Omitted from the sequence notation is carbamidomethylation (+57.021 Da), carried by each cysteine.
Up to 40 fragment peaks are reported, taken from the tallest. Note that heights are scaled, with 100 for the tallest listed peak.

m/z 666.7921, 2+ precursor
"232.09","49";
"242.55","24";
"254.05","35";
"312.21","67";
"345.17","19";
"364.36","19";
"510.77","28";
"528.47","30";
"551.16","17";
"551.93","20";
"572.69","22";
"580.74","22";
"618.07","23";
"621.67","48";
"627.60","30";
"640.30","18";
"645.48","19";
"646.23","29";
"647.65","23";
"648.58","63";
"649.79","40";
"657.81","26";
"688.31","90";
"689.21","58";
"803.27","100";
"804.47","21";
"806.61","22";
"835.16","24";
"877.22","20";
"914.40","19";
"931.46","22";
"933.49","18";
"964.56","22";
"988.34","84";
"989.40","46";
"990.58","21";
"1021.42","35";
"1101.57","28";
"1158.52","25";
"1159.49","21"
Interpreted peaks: 312.21 (y2), 528.47 (y4), 688.31 (y5), 803.27 (y6), 931.46 (y7), 988.34 (y8), 1101.57 (y9), 232.09 (b2), 345.17 (b3), 645.48 (b6), 1021.42 (b9), 1158.52 (b10), 914.40 (y7-NH3), 657.81 (prec-H2O++), 804.47 (y6 M+1), 989.40 (y8 M+1), 1159.49 (b10 M+1)
ID: ACIGKDCSEHR [99%]
Modifications: only the fixed ones
Formula: C51H85N19O19S2
Mass error: -1.1 ppm
Share of listed intensity explained: 52%
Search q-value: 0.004
Protein match: Probable helicase senataxin (Setx, A2AKX3)
Location: 1027-1037
Organism: Mus musculus
Measured neutral mass: 1331.570 Da
Residues whose order the peaks leave open: A1-C2, S8-E9

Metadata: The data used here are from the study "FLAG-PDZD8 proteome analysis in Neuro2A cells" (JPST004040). Sampled organism(s): Mus musculus. The study identifies proteins that co-purify with PDZD8 in mouse Neuro2A neuroblastoma cells. FLAG-PDZD8 complexes were immunopurified from cells stably expressing FLAG-PDZD8 or a control vector, separated by SDS-PAGE, and analysed by shotgun proteomics. Peptides found in the control were subtracted from those in the FLAG-PDZD8 sample. Sample conditions: strain: Neuro2A; material: cells; extract: anti-FLAG immunoprecipitate, SDS-PAGE gel. Digest: trypsin. Analysis was carried out on LTQ Orbitrap. Expect fragment mass errors of up to 0.5 m/z.